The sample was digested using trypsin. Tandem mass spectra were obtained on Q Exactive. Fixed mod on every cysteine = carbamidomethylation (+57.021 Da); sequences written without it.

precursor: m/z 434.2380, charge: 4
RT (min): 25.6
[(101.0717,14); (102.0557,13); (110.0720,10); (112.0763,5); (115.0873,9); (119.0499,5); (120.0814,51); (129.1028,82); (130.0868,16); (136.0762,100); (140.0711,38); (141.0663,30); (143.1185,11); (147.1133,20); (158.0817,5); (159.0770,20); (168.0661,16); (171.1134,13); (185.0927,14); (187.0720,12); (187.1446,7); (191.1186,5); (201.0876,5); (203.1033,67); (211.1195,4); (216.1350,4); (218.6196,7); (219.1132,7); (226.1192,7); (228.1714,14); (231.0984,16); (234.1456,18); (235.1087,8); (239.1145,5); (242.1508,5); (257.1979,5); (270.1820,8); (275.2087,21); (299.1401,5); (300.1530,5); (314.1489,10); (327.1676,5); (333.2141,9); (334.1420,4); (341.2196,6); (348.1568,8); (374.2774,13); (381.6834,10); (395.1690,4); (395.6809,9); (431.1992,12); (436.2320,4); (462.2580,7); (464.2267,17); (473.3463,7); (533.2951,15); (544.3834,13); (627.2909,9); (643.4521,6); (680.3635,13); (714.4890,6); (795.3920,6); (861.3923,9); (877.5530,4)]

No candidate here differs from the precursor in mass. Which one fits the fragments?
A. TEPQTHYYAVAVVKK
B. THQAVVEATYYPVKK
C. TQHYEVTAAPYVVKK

A, which is TEPQTHYYAVAVVKK.

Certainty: 99%
Labelled peaks:
101.0717,Imm-Q
102.0557,Imm-E
110.0720,Imm-H
129.1028,y1-H2O
130.0868,y1-NH3
136.0762,Imm-Y
147.1133,y1
203.1033,a2
231.0984,b2
242.1508,internal AVA
257.1979,y2-H2O
270.1820,internal VAV
275.2087,y2
300.1530,a3
327.1676,internal PQT
341.2196,internal AVAV
374.2774,y3
464.2267,internal PQTH
473.3463,y4
544.3834,y5
627.2909,internal PQTHY
643.4521,y6
714.4890,y7
877.5530,y8
Likely co-fragmented peptide: ADFAEVSK, charge 2, m/z 433.72; its peaks: b2 187.0720, y2 234.1456, y3 333.2141, b3 334.1420, y4 462.2580, y5 533.2951, y6 680.3635, y7 795.3920